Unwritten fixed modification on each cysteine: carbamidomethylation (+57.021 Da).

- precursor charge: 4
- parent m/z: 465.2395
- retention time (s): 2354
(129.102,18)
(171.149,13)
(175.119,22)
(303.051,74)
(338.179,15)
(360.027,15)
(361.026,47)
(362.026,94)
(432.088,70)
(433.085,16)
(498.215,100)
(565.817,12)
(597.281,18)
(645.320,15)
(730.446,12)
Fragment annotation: y1 +R 175.119 | y2 +Y 338.179 | y3 +C 498.215 | y4 +V 597.281 | b10^2 565.817
ID: QKFGKDVVIDMVCYR, 0.90
Chemical formula: C82H132N22O23S2; Theoretical neutral mass: 1856.9277 Da; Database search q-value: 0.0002; Protein's organism: Caulobacter vibrioides; Order taken from the database: Q1-D10

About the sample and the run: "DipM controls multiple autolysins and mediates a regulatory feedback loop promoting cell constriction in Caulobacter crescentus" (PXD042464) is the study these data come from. The sample was taken from Caulobacter vibrioides. Sample details: strain: NA1000 derivative; material: cells; extract: anti-FLAG co-immunoprecipitation after formaldehyde crosslinking. Cleavage enzyme: trypsin. Fragmentation by HCD; spectra measured on Q Exactive Plus.